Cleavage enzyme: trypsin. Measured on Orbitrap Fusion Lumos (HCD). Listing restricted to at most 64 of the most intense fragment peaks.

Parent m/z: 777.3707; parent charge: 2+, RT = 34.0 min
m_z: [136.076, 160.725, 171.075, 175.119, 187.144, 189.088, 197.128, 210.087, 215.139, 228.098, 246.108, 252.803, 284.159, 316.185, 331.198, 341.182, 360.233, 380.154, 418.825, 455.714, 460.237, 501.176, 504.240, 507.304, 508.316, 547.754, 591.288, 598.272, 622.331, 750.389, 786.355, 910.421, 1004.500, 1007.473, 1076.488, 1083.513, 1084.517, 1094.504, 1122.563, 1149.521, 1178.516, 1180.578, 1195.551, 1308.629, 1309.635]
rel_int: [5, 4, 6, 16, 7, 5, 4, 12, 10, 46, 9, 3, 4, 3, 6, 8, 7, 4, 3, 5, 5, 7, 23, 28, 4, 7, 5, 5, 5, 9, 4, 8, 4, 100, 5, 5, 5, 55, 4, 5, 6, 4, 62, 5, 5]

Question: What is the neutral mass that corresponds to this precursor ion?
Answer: M = (m/z − 1.00728) × 2 = 1552.727 Da.

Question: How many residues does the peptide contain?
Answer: Residue count: 14.

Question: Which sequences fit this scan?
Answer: GSTLTSPC(+57.02)QDFGKR, 0.99

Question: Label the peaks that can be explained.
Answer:
175.119 → y(1)
360.233 → y(3)
507.304 → y(4)
622.331 → y(5)
750.389 → y(6)
910.421 → y(7)
455.714 → y(7) 2+
1007.473 → y(8)
504.240 → y(8) 2+
1094.504 → y(9)
547.754 → y(9) 2+
1195.551 → y(10)
1308.629 → y(11)
246.108 → b(3)
460.237 → b(5)
1076.488 → y(9)-H2O
1178.516 → y(10)-NH3
228.098 → b(3)-H2O
341.182 → b(4)-H2O
171.075 → internal-ST-H2O
187.144 → internal-TL-CO
189.088 → internal-ST
197.128 → internal-TL-H2O
215.139 → internal-TL
316.185 → internal-TLT
501.176 → internal-PC(+57.02)QD
1309.635 → y(11) iso1